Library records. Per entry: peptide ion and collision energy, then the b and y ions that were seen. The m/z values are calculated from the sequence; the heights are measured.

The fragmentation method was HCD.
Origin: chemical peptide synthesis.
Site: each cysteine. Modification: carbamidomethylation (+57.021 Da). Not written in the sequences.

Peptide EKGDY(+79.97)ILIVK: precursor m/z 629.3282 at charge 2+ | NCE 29
147.113	39	y1
246.181	59	y2
258.145	6	b2
315.166	2	b3
359.265	18	y3
430.193	2	b4
450.199	3	b7++
472.349	12	y4
500.759	4	y8++
564.807	30	y9++
585.433	6	y5
786.307	8	b6
828.463	12	y6
899.391	19	b7
943.490	8	y7
1000.511	100	y8
1012.475	22	b8
1111.543	9	b9

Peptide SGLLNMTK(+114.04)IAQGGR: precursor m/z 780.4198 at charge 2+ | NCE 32
145.061	3	b2
175.119	7	y1
232.140	7	y2
258.145	74	b3
289.162	26	y3
371.229	8	b4
417.220	21	y4
472.767	5	y8++
485.272	8	b5
488.258	64	y5
538.287	8	y9++
595.309	6	y10++
601.342	52	y6
616.312	8	b6
651.851	7	y11++
717.360	3	b7
843.480	44	y7
944.527	90	y8
959.498	2	b8
1075.568	66	y9
1189.611	100	y10
1302.695	16	y11

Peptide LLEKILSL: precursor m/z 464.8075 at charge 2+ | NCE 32
132.102	46	y1
219.134	61	y2
227.175	53	b2
332.218	4	y3
356.218	9	b3
408.265	4	y7++
445.302	6	y4
484.313	72	b4
573.397	22	y5
597.397	52	b5
702.440	100	y6
710.481	19	b6
797.513	20	b7
815.524	36	y7

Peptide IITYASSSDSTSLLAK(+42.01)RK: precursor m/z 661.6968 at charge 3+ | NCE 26
227.175	12	b2
328.223	4	b3
523.322	1	y9++
624.351	2	y11++
657.441	1	y5
667.867	6	y12++
711.383	20	y13++
746.902	34	y14++
828.434	24	y15++
878.957	100	y16++
935.499	7	y17++
1045.636	2	y9